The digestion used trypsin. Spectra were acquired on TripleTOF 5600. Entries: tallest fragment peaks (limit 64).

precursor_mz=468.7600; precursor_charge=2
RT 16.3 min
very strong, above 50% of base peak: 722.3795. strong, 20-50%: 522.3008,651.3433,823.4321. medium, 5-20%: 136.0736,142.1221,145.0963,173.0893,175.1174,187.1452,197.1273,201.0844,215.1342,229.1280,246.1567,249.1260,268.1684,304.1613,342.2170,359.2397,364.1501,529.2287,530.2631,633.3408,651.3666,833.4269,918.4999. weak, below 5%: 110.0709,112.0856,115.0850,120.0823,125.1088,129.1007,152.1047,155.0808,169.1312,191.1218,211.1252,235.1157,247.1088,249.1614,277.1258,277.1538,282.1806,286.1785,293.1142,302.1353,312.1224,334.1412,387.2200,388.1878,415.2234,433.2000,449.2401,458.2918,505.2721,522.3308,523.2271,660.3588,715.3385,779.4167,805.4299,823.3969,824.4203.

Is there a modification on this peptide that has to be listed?
No.

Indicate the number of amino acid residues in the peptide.
8 residues long.

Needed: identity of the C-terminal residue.
It is arginine (R).

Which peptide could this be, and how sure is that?
1. LTAEYLAR (almost certain)

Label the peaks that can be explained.
112.09 immonium R-17, 136.07 immonium Y, 175.12 y1, 187.15 a2, 197.13 b2-18, 229.13 y2-17, 246.16 y2, 249.16 internal-YL-28, 268.17 b3-18, 277.15 internal-YL, 286.18 b3, 293.11 internal-EY, 302.14 internal-TAE, 342.22 y3-17, 359.24 y3, 364.15 internal-AEY, 415.22 b4, 505.27 y4-17, 522.30 y4, 633.34 y5-18, 651.34 y5, 722.38 y6, 805.43 y7-18, 823.43 y7

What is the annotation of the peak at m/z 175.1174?
It is y1 at m/z 175.1174: the last residue (R), charge 1+.

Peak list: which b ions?
b3 and b4.